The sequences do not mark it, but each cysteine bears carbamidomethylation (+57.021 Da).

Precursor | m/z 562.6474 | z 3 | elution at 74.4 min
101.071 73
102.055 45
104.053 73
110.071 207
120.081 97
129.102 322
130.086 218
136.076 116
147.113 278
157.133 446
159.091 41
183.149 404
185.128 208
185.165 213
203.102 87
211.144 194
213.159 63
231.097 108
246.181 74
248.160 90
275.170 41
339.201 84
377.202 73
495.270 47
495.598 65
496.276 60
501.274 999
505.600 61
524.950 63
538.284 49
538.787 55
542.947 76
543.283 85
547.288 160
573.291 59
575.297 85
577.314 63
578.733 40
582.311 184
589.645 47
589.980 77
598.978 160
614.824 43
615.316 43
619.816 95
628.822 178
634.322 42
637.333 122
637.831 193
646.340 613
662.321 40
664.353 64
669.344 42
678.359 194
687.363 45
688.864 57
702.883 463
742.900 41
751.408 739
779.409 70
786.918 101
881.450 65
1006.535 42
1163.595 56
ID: LAPLQSSSRLHSYVK 99%
Modified residues: none | Chemical formula: C75H124N22O22 | Precursor mass error: -3.4 ppm | Bond coverage: 8 of 14 | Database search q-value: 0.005 | Peptide ends: one end was not made by the enzyme | Residues the ladder does not order: S6-H11, S12-Y13
Interpreted peaks:
- 101.071: immonium Q
- 110.071: immonium H
- 129.102: y1-H2O+
- 130.086: y1-NH3+
- 136.076: immonium Y
- 147.113: y1+
- 157.133: a2+
- 183.149: PL-CO internal
- 185.128: b2+
- 211.144: PL internal
- 246.181: y2+
- 339.201: PLQ internal
- 496.276: y4+
- 501.274: y13+++
- 524.950: y14+++
- 582.311: y10++
- 637.333: y11-H2O++
- 637.831: y11-NH3++
- 646.340: y11++
- 702.883: y12++
- 742.900: y13-NH3++
- 751.408: y13++

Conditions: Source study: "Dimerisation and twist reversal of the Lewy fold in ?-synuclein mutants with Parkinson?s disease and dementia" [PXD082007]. Organism(s): Homo sapiens. Recorded for this sample: material: brain; extract: sarkosyl-insoluble fraction; method: label-free LC-MS/MS, Q Exactive Plus. Proteolysis: trypsin. The data were collected using HCD fragmentation.